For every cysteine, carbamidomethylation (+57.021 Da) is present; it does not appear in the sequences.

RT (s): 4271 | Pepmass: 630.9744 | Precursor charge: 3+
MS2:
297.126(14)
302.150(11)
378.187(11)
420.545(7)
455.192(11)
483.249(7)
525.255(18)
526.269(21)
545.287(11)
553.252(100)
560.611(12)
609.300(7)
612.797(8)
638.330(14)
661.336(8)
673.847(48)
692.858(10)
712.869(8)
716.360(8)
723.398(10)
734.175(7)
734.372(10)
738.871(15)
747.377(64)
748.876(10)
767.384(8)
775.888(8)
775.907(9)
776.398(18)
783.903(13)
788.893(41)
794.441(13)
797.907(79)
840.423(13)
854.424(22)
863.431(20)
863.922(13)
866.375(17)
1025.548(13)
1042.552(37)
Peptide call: GAGHMVPTDKPLAAFTMF - 90%
PTMs: none
Chemical formula: C86H131N21O23S2
Calculated mass: 1889.9168 Da
Bonds covered: 7 of 17
Measured neutral mass: 1889.901 Da
Specificity: one end was not made by the enzyme
Residues the ladder does not order: G1-V6, P7-D9, K10-A13
Fragment matches: 297.126 y2; 525.255 a6; 553.252 b6; 612.797 y11-NH3^2+; 638.330 b13^2+; 661.336 y12-NH3^2+; 673.847 b14^2+; 738.871 b15-NH3^2+; 747.377 b15^2+; 775.888 y14-H2O^2+; 788.893 b16-H2O^2+; 797.907 b16^2+; 854.424 b17-H2O^2+; 863.431 b17^2+; 866.375 b9; 1025.548 y9

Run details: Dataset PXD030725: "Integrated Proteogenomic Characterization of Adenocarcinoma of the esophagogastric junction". This one is from Homo sapiens. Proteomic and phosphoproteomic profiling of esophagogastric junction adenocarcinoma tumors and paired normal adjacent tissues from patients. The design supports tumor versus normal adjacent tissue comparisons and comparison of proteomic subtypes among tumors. Recorded for this sample: material: esophagogastric junction tissue. The proteins underwent trypsin digestion. What were the spectra measured on? autoflex.